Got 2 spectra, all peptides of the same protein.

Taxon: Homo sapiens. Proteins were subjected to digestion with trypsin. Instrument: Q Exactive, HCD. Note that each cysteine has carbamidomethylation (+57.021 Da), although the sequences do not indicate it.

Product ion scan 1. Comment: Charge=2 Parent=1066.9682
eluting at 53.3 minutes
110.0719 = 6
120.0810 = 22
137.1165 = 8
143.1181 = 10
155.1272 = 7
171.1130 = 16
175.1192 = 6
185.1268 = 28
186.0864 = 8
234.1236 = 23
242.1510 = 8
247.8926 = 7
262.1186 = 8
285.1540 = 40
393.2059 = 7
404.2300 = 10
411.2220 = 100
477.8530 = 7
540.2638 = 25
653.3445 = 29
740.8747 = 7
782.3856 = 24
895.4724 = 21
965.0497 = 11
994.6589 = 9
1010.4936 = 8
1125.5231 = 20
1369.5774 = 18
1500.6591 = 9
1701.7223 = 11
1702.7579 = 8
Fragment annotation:
y1 +R[Label:13C(6)15N(4)] 185.1268
y3 +PE 411.2220
y4 +E 540.2638
y5 +L 653.3445
y6 +E 782.3856
y7 +I 895.4724
y8 +D 1010.4936
y9 +D 1125.5231
y11 +DE 1369.5774
y12 +M 1500.6591
y14 +SN 1701.7223
b2 +VA 171.1130
b3 +N 285.1540
y3-H2O 393.2059
a2 143.1181
int. AN 186.0864
int. NF-CO 234.1236
int. NF 262.1186
imm(F) 120.0810
Leading candidate: VANFSNMDEDDIELEPER[Label:13C(6)15N(4)]
ID confidence: 99%

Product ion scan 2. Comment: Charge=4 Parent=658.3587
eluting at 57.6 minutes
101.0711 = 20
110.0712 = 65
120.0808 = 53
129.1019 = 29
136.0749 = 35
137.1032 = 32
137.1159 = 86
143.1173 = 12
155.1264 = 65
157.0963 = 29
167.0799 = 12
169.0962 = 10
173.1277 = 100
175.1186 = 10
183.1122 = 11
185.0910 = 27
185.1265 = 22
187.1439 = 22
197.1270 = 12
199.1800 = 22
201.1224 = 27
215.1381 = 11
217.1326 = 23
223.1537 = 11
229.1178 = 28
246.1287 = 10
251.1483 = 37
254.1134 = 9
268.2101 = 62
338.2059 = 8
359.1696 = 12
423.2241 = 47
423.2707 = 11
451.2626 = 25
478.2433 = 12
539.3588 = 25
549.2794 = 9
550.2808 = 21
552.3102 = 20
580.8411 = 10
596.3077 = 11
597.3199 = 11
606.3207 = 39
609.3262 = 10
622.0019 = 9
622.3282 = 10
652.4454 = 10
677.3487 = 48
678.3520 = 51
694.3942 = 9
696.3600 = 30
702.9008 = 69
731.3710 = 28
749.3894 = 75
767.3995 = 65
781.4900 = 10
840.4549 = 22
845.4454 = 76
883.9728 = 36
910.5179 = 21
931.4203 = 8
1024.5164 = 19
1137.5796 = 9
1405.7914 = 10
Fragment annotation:
y1 +K[Label:13C(6)15N(2)] 155.1264
y2 +L 268.2101
y5 +SAI 539.3588
y6 +L 652.4454
y7 +E 781.4900
y8 +E 910.5179
y10 2+ +NK[Label:13C(6)15N(2)] 580.8411
y12 2+ +PF 702.9008
y15 2+ +SST 840.4549
y16 2+ +S 883.9728
y17 3+ +P 622.0019
b2 +TV 201.1224
b4 +LH 451.2626
b5 +T 552.3102
b6 +G 609.3262
b7 +S 696.3600
b8 +A 767.3995
y1-H2O 137.1159
y12-NH3 2+ 694.3942
b2-H2O 183.1122
b4-H2O 2+ 217.1326
b7-H2O 678.3520
b8-H2O 749.3894
a2 173.1277
a4 423.2707
int. PS-CO 157.0963
int. PS-H2O 167.0799
int. AP 169.0962
int. PS 185.0910
int. AI 185.1265
int. LH-CO 223.1537
int. LH 251.1483
int. PFN 359.1696
imm(H) 110.0712
imm(F) 120.0808
Leading candidate: TVLHTGSAPSSSTPFNK[Label:13C(6)15N(2)]EELSAILK[Label:13C(6)15N(2)]
ID confidence: 99%

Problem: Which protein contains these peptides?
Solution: Chromodomain-helicase-DNA-binding protein 1 (CHD1, O14646).